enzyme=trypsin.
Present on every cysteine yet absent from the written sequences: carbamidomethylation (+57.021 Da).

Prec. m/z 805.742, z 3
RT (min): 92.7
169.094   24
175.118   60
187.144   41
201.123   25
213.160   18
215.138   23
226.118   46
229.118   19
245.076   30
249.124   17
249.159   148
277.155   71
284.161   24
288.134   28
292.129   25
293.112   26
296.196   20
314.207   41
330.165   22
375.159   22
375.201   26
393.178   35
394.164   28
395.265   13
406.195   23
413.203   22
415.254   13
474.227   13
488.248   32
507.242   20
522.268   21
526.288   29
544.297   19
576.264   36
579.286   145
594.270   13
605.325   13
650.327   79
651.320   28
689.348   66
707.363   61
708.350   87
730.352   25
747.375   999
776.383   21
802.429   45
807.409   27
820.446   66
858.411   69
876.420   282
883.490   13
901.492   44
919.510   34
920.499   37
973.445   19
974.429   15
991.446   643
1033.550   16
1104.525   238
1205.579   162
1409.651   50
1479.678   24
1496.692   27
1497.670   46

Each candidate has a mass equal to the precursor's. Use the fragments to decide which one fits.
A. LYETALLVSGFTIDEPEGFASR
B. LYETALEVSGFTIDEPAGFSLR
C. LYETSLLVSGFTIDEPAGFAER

Answer: C

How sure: secure, 99%
Assignments: 175.118 y1; 375.201 y3; 522.268 y4; 579.286 y5; 650.327 y6; 747.375 y7; 876.420 y8; 991.446 y9; 1104.525 y10; 1205.579 y11; 1409.651 y13; 1496.692 y14; 277.155 b2; 406.195 b3; 507.242 b4; 594.270 b5; 707.363 b6; 820.446 b7; 919.510 b8; 730.352 y7-NH3; 858.411 y8-H2O; 973.445 y9-H2O; 974.429 y9-NH3; 1479.678 y14-NH3; 576.264 b5-H2O; 689.348 b6-H2O; 802.429 b7-H2O; 901.492 b8-H2O; 249.159 a2; 187.144 int. TI-CO; 201.123 int. SL; 213.160 int. LV; 215.138 int. TI; 226.118 int. PAG; 229.118 int. ID; 245.076 int. DE; 249.124 int. FT; 292.129 int. SGF; 293.112 int. YE; 296.196 int. SLL-H2O; 314.207 int. SLL; 330.165 int. TID; 393.178 int. SGFT; 415.254 int. TSLL